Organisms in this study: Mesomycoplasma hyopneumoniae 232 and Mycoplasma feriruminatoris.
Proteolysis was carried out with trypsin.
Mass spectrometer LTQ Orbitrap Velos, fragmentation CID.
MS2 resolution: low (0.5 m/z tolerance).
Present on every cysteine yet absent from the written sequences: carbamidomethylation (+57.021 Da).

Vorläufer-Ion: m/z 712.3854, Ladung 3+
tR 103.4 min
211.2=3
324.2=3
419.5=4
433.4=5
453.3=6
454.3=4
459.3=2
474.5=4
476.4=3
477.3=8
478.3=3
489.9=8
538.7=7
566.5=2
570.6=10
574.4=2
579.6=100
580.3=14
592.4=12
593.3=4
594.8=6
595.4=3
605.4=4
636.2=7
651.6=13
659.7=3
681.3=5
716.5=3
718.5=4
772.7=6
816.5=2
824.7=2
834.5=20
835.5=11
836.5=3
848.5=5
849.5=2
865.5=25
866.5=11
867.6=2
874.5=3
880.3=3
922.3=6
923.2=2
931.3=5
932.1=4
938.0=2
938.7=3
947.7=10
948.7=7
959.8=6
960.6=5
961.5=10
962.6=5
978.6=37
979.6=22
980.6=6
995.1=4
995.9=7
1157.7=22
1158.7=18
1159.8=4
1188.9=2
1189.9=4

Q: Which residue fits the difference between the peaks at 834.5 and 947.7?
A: Subtraction gives 113.2, which matches the residue mass of leucine or isoleucine (L/I) (113.1).

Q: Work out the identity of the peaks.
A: 477.3 y5 | 592.4 y6 | 834.5 y8 | 947.7 y9 | 474.5 y9++ | 1157.7 y11 | 579.6 y11++ | 938.0 y17++ | 476.4 b4 | 718.5 b6 | 865.5 b7 | 978.6 b8 | 489.9 b8++ | 651.6 b11++ | 959.8 b17++ | 574.4 y6-H2O | 816.5 y8-H2O | 570.6 y11-H2O++ | 848.5 b7-NH3 | 961.5 b8-NH3 | 478.3 y5 isotope | 593.3 y6 isotope | 835.5 y8 isotope | 849.5 b7-NH3 isotope | 866.5 b7 isotope | 948.7 y9 isotope | 962.6 b8-NH3 isotope | 979.6 b8 isotope | 1158.7 y11 isotope

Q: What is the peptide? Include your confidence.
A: {"FIQSQNFIPLLEIDTTGAK": "99%"}

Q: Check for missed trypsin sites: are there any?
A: It has none.

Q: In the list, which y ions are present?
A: y5, y6, y8, y9, y11 and y17.